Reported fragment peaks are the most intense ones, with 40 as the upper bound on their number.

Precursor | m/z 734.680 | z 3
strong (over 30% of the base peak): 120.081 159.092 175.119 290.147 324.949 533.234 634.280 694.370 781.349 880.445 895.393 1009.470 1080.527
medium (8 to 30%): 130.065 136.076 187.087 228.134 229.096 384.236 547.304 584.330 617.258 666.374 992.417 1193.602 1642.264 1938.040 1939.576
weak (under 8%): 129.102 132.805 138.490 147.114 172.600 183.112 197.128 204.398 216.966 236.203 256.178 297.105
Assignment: RVQYFWEALNNFTNEDR
How sure: 0.99
Modifications: none
Intensity explained: 73%
Bonds covered: 13 of 16
Precursor neutral mass: 2201.018 Da
Order not fixed by the main ion series: R1-V2, E7-A8, N14-E15
Fragment matches:
- y1+, 175.119
- y2+, 290.147
- y4+, 533.234
- y5+, 634.280
- y6+, 781.349
- y7+, 895.393
- b2+, 256.178
- b3+, 384.236
- b4+, 547.304
- b5+, 694.370
- b6+, 880.445
- b8+, 1080.527
- b9+, 1193.602
- y5-NH3+, 617.258
- y8-NH3+, 992.417
- b2-NH3++, 120.081
- a5+, 666.374
- VQ internal, 228.134
- immonium Y, 136.076
- immonium W, 159.092

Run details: The sample analysed here came from Homo sapiens. The data were collected using HCD fragmentation.